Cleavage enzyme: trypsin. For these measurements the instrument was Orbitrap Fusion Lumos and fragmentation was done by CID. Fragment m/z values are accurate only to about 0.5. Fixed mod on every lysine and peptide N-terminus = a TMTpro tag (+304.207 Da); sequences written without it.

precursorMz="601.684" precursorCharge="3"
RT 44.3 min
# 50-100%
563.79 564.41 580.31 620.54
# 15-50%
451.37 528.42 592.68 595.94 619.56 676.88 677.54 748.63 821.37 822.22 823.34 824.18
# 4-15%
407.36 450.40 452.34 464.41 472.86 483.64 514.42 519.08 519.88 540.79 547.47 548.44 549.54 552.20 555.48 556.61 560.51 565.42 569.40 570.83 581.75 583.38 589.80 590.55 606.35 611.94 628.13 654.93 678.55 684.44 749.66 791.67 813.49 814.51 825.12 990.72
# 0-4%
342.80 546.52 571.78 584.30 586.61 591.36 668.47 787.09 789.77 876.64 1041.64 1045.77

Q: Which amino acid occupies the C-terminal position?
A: K, lysine.

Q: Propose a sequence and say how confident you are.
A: NQHENQAILK
Confidence in the match: almost certain, 99%

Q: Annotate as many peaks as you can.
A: 407.36: b4^2+, 451.37: y1, 452.34: y1 isotope, 464.41: b5^2+, 528.42: b6^2+, 560.51: y7^2+, 563.79: b7^2+, 564.41: y2, 565.42: y2 isotope, 595.94: parent-H2O^3+, 620.54: b8^2+, 676.88: b9^2+, 677.54: y3, 678.55: y3 isotope, 684.44: b3, 748.63: y4, 749.66: y4 isotope, 813.49: b4, 876.64: y5, 990.72: y6

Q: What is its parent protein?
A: Large ribosomal subunit protein eL33 (RpL35A, Q9VNB9), residues 65 to 74.

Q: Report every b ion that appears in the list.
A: b3, b4, b5, b6, b7, b8 and b9.

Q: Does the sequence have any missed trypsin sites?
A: Zero missed sites.

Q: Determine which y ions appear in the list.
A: y1, y2, y3, y4, y5, y6 and y7.